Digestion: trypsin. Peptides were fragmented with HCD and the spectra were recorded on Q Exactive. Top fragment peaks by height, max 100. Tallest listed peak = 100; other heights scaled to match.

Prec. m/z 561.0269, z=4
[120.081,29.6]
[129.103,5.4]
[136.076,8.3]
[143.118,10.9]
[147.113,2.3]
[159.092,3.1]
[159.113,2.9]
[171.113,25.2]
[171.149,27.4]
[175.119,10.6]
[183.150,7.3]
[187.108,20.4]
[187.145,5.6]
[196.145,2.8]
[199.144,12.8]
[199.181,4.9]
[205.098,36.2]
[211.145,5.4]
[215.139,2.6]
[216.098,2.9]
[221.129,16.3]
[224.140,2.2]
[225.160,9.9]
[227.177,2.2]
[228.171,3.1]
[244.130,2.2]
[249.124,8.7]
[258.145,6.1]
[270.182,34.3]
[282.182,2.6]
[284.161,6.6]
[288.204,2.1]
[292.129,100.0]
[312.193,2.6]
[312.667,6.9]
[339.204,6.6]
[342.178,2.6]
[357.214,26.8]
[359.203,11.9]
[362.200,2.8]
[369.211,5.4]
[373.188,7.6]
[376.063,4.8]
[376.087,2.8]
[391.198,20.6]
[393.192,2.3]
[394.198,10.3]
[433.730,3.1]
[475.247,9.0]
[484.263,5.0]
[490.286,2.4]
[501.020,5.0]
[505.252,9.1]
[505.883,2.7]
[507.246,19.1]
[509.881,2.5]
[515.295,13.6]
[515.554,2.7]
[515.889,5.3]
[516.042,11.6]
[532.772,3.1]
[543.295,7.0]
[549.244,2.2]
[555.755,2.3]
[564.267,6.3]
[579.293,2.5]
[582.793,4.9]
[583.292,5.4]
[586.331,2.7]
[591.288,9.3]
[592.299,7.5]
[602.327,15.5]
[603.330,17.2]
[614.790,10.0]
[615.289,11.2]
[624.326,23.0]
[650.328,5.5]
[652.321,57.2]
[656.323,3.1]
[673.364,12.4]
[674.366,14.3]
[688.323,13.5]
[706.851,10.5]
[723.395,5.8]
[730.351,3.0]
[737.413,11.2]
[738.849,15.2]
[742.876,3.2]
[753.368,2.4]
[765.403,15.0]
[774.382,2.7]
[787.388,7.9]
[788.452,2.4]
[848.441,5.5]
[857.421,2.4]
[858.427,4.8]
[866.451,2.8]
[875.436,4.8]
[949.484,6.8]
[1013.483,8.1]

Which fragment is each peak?
175.119 y1+ +R | 393.192 y3+ +AM[Oxidation] | 579.293 y5+ +SV | 650.328 y6+ +A | 787.388 y7+ +H | 394.198 y7++ | 1013.483 y9+ +PE | 507.246 y9++ | 564.267 y10++ +N | 614.790 y11++ +T | 688.323 y12++ +F | 738.849 y13++ +T | 505.252 b5+ | 652.321 b6+ +F | 765.403 b7+ +I | 866.451 b8+ +T | 433.730 b8++ | 515.295 y5-CH4SO+ | 586.331 y6-CH4SO+ | 723.395 y7-CH4SO+ | 362.200 y7-CH4SO++ | 949.484 y9-CH4SO+ | 475.247 y9-CH4SO++ | 555.755 y10-NH3++ | 582.793 y11-CH4SO++ | 656.323 y12-CH4SO++ | 706.851 y13-CH4SO++ | 848.441 b8-H2O+ | 624.326 a6+ | 737.413 a7+ | 258.145 internal-ASV | 120.081 Imm-F | 583.292 y11-CH4SO++ iso1 | 615.289 y11++ iso1

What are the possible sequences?
SRGFGFITFTNPEHASVAM[Oxidation]R - confident, 99%